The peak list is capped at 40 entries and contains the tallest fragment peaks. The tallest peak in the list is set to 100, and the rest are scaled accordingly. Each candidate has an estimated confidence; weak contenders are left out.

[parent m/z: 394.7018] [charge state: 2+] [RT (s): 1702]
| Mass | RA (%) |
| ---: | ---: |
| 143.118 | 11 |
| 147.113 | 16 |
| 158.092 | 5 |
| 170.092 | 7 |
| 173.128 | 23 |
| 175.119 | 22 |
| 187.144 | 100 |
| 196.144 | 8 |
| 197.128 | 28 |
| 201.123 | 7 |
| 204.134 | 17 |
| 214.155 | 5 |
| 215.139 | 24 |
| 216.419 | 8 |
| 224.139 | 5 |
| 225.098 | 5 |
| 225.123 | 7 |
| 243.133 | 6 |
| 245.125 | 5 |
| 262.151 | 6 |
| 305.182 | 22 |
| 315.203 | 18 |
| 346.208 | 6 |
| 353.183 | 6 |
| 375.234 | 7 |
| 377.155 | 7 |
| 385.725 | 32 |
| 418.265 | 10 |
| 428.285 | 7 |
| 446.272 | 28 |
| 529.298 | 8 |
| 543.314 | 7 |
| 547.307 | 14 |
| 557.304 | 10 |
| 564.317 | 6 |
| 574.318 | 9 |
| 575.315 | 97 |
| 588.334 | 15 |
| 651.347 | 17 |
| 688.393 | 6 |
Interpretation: NMDIPAK
Estimated confidence: 90%
Modifications: none; Explained intensity: 8%; Bond coverage: 4 of 6; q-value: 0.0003; From protein: RNA-binding protein RO60 (RO60, F1MIZ7); Residues: 807-813; Measured neutral mass: 787.389 Da; Order not fixed by the main ion series: N1-M2, P5-A6
Fragment matches: [(147.113, "y1"), (201.123, "y2-NH3"), (315.203, "y3"), (428.285, "y4"), (543.314, "y5")]

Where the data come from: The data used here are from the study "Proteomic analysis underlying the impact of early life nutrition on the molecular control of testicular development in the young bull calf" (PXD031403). The sample originates from Bos taurus. Sample conditions: material: testes parenchyma. The enzyme used for digestion was trypsin. Recorded with HCD fragmentation (instrument: Q Exactive).